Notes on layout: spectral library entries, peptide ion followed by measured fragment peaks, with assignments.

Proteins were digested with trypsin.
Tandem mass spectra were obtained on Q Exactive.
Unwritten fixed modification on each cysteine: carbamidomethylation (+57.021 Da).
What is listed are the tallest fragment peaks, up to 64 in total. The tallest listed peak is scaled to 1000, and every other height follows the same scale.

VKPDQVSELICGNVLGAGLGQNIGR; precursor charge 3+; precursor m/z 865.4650
101.0707 = 27 [imm Q], 127.0506 = 27, 129.1025 = 371, 133.0433 = 92 [imm C(cam)], 171.1130 = 31 [internal LG]
172.0719 = 26 [internal GN], 175.1196 = 57 [y1], 186.0878 = 31 [internal GQ], 213.0875 = 32 [internal PD], 217.0825 = 33 [internal SE]
218.0601 = 51 [internal CG], 228.1349 = 25 [internal QV], 228.1711 = 49 [b2], 232.1410 = 105 [y2], 271.1424 = 25 [internal GNV]
274.1227 = 29 [internal IC], 287.0806 = 29, 299.1721 = 32 [internal LGQ], 300.1304 = 26 [internal GQN], 304.1085 = 32
330.1671 = 44 [internal SEL], 332.1029 = 182 [internal CGN], 341.1462 = 146 [internal PDQ], 345.2252 = 27 [y3], 386.1509 = 28
403.1765 = 29, 429.2389 = 30 [internal VSEL], 431.1717 = 80 [internal CGNV], 440.2141 = 105 [internal PDQV], 442.2386 = 40 [y4-NH3]
459.2692 = 52 [y4], 499.2338 = 30, 527.2422 = 32, 544.2554 = 32, 568.3121 = 47 [b5]
587.3297 = 40 [y5], 638.2787 = 37, 644.3499 = 349 [y6], 656.2905 = 52 [internal PDQVSE], 657.3143 = 36
667.3767 = 27 [b6], 751.3662 = 32, 757.4336 = 85 [y7], 769.3745 = 82, 784.3834 = 29
814.4559 = 396 [y8], 882.4622 = 43 [b17-NH3++], 883.4574 = 100 [b8], 885.4917 = 179 [y9], 897.4667 = 42
925.4782 = 60, 942.5140 = 1000 [y10], 968.5448 = 27 [a9], 996.5383 = 145 [b9], 1055.5986 = 649 [y11]
1065.5846 = 35, 1109.6248 = 159 [b10], 1154.6709 = 37 [y12], 1269.6675 = 35, 1312.6189 = 33
1325.7314 = 28 [y14], 1440.7098 = 47 [b13], 1485.7539 = 59 [y15], 1539.7681 = 107
Confidence: 0.99

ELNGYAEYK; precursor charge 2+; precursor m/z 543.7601
101.0716 = 93, 102.0553 = 172 [a1], 104.0535 = 240, 111.0684 = 49, 115.0873 = 70
120.0810 = 277, 129.0659 = 100, 129.1026 = 588 [y1-H2O], 130.0866 = 529 [y1-NH3], 136.0759 = 808 [imm Y]
141.0667 = 70, 141.1024 = 68, 142.1226 = 72, 143.0820 = 58, 147.1131 = 712 [y1]
155.0810 = 98, 157.1334 = 63, 169.0984 = 95, 169.1344 = 69, 171.0770 = 62
172.1155 = 287, 175.1194 = 269, 183.1129 = 63, 183.1503 = 56, 187.1444 = 392
193.0983 = 57 [internal GY-CO], 197.1293 = 766, 201.0876 = 112 [internal AE], 201.1231 = 55, 215.1398 = 1000 [a2]
217.1381 = 346, 219.1360 = 113, 221.0917 = 76 [internal GY], 225.1225 = 67 [b2-H2O], 228.1361 = 66 [internal LN]
240.1332 = 61, 243.1339 = 63 [b2], 246.1346 = 57, 250.2292 = 48, 273.0846 = 55
290.1134 = 109, 292.1310 = 69 [internal GYA], 310.1772 = 568 [y2], 315.5949 = 54, 335.1360 = 98 [internal NGY]
339.1304 = 51, 339.1677 = 106 [b3-H2O], 357.2525 = 101, 364.1506 = 78 [internal YAE], 389.1473 = 102
396.1878 = 217 [b4-H2O], 421.2092 = 217 [y3-H2O], 439.2231 = 71 [y3], 444.2726 = 195, 451.2314 = 86
510.2538 = 333 [y4], 514.2283 = 70, 629.3285 = 116, 632.3368 = 94, 730.3331 = 76 [y6]
751.6067 = 65, 765.1956 = 69, 843.4182 = 108, 904.4548 = 83
Confidence: 0.99

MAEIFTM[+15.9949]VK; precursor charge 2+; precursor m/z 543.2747
101.0704 = 40, 102.0556 = 101 [imm E], 104.0537 = 224 [imm M], 110.0720 = 170, 116.0712 = 41
120.0815 = 378 [imm F], 127.0869 = 34, 129.1027 = 212 [y1-H2O], 130.0867 = 159 [y1-NH3], 136.0759 = 84
141.0664 = 40, 147.1133 = 218 [y1], 155.0818 = 57, 159.0769 = 52, 159.0921 = 203
161.0924 = 46, 173.0927 = 49, 175.0906 = 306 [a2], 175.1199 = 45, 183.1499 = 48
185.1658 = 709, 186.1244 = 41, 197.1292 = 56, 201.0879 = 63, 203.0856 = 181 [b2]
204.1352 = 189, 213.1599 = 115, 215.1399 = 118, 240.1353 = 36, 243.1345 = 81
246.1288 = 76, 246.1815 = 51 [y2], 258.1456 = 54, 259.1307 = 166, 270.1083 = 98
283.1762 = 37, 288.1186 = 68, 301.1882 = 1000, 316.1264 = 65, 329.2191 = 39 [y3-CH4SO]
332.1276 = 72 [b3], 378.1992 = 36, 393.2167 = 60 [y3], 400.2550 = 71, 429.1799 = 47
430.2676 = 73 [y4-CH4SO], 433.2611 = 53, 446.2069 = 58, 474.1975 = 99, 494.2666 = 75 [y4]
527.2640 = 35, 537.2679 = 43, 545.2700 = 52, 555.2586 = 62, 573.2657 = 85
577.3368 = 132 [y5-CH4SO], 588.3362 = 105, 641.3333 = 96 [y5], 690.4172 = 57 [y6-CH4SO], 781.3824 = 46
810.4814 = 78, 819.4574 = 50 [y7-CH4SO], 873.4476 = 99, 890.4998 = 46 [y8-CH4SO]
Confidence: 0.99

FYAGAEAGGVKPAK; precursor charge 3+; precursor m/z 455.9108
101.0700 = 100 [internal AG-CO], 103.0546 = 60, 110.0717 = 90, 119.0494 = 41, 120.0812 = 1000 [imm F]
126.0550 = 31, 129.0659 = 187 [internal AG], 129.1025 = 444 [y1-H2O], 130.0867 = 88 [y1-NH3], 136.0759 = 900 [imm Y]
141.1021 = 25 [internal PA-CO], 143.1178 = 16, 147.1130 = 108 [y1], 154.0497 = 31, 155.0818 = 92
169.0972 = 36 [internal PA], 171.0765 = 35, 173.0925 = 52 [internal AE-CO], 173.1291 = 47, 175.1191 = 40
186.1243 = 18, 189.0872 = 51, 197.1286 = 20, 200.1029 = 91 [internal AGA], 201.0875 = 78 [internal AE]
203.1034 = 133, 207.1129 = 127 [internal YA-CO], 215.1384 = 14, 217.0818 = 28, 218.1496 = 46 [y2]
235.1078 = 49 [internal YA], 239.0891 = 83, 257.1617 = 52, 258.1079 = 73 [internal GAE], 272.1239 = 14 [internal AEA]
283.1444 = 330 [a2], 285.1551 = 30 [internal AGGV], 290.1470 = 26, 292.1291 = 37 [internal YAG], 297.1929 = 28 [y3-H2O]
301.1509 = 16, 311.1375 = 44 [b2], 315.2036 = 261 [y3], 329.1449 = 45 [internal AGAE], 349.1613 = 15
364.2266 = 19 [y8++], 368.1953 = 17, 371.2025 = 16, 377.1572 = 30, 390.2100 = 17
414.1950 = 15, 443.2984 = 64 [y4], 448.1903 = 37, 510.2970 = 16, 543.2448 = 15
553.2690 = 15, 599.3862 = 16 [y6], 605.3035 = 14, 624.3055 = 13, 656.4095 = 200 [y7]
727.4464 = 168 [y8], 838.4558 = 87, 856.4823 = 43 [y9], 984.5663 = 15
Confidence: 0.99